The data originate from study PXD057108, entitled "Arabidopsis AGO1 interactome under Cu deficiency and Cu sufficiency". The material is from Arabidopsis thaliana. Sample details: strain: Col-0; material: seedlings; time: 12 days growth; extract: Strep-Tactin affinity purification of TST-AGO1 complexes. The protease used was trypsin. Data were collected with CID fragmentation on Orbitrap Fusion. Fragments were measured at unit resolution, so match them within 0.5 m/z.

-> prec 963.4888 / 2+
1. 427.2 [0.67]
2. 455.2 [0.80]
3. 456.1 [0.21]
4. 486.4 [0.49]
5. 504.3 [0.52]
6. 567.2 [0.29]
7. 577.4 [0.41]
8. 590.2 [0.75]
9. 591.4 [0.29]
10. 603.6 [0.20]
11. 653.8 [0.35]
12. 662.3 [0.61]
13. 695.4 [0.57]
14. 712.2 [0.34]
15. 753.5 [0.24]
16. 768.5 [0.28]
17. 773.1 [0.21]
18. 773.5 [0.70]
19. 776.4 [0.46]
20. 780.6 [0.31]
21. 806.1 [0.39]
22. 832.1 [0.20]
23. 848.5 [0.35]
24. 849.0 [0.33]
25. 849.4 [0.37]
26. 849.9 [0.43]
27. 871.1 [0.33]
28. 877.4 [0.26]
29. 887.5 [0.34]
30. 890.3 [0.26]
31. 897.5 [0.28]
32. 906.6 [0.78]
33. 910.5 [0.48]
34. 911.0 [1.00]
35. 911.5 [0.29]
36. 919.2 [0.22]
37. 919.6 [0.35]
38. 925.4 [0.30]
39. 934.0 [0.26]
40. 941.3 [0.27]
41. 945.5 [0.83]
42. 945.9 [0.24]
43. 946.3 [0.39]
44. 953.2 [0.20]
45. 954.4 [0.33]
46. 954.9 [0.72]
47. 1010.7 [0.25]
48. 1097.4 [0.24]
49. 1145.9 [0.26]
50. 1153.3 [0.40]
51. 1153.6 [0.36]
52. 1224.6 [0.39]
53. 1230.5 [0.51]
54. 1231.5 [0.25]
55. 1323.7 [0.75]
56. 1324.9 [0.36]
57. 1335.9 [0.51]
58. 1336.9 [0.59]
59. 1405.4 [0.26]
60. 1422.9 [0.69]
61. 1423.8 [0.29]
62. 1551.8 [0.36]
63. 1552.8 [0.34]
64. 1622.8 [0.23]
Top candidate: RGQIPGGNSNGDAVVEVEK 0.99
PTMs: none | Molecular formula: C79H132N26O30 | Error: +1.4 ppm | Bonds covered: 8 of 18 | Neutral mass: 1924.963 Da | Residues the ladder does not order: R1-I4, P5-N8, S9-N10, G11-D12, V17-K19
Assignments: [(455.2, "b4+"), (456.1, "b4+ isotope"), (504.3, "y4+"), (603.6, "y5+"), (773.5, "y7+"), (780.6, "b8+"), (849.4, "b9-H2O+"), (945.5, "y9+"), (954.4, "parent-H2O++"), (1153.6, "b12+"), (1224.6, "b13+"), (1323.7, "b14+"), (1422.9, "b15+"), (1423.8, "b15+ isotope"), (1551.8, "b16+"), (1552.8, "b16+ isotope"), (1622.8, "a17+")]